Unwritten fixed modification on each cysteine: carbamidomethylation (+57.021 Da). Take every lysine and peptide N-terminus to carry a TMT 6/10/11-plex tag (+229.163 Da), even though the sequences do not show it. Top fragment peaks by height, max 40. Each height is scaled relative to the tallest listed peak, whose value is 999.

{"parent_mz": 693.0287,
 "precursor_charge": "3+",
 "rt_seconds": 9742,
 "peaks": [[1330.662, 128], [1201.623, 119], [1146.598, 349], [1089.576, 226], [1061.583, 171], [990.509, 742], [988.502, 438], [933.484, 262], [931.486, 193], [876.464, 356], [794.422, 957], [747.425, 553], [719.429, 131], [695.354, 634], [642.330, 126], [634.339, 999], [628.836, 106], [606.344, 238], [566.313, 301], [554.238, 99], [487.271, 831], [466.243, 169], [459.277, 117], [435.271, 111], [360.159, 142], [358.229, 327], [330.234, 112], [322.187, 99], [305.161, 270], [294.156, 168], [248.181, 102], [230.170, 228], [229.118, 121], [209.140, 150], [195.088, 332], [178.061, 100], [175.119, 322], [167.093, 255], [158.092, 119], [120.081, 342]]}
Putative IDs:
  QEFLEGGVGHVEMLFR - near certain
Mods: only the fixed ones | Chemical formula: C91[13C]4H146N23[15N]O26S | Precursor mass error: -1.1 ppm | From protein: WD repeat domain phosphoinositide-interacting protein 3 (WDR45B, Q5MNZ6) | Taxon: Homo sapiens | Neutral mass: 2076.064 Da
What each peak is: 175.119 y1, 322.187 y2, 435.271 y3, 566.313 y4, 695.354 y5, 794.422 y6, 931.486 y7, 466.243 y7^2, 988.502 y8, 1201.623 y11, 1330.662 y12, 358.229 b1, 487.271 b2, 634.339 b3, 747.425 b4, 876.464 b5, 933.484 b6, 990.509 b7, 1089.576 b8, 1146.598 b9, 642.330 b10^2, 158.092 y1-NH3, 305.161 y2-NH3, 330.234 a1, 459.277 a2, 606.344 a3, 719.429 a4, 1061.583 a8, 167.093 internal GH-CO, 195.088 internal GH, 229.118 internal VE, 294.156 internal VGH, 360.159 internal VEM, 120.081 imm F, 230.170 tag ion

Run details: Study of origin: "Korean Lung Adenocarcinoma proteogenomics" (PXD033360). This sample is of Homo sapiens origin. Conditions of this sample: material: lung tissue; clinical group: never-smoker lung adenocarcinoma without EGFR or ALK alteration; extract: tryptic peptides, high-pH reversed-phase fraction, global proteome; fraction: 23. Proteins were proteolysed with trypsin. The peptide ions were fragmented by HCD; the mass spectrometer was Q Exactive.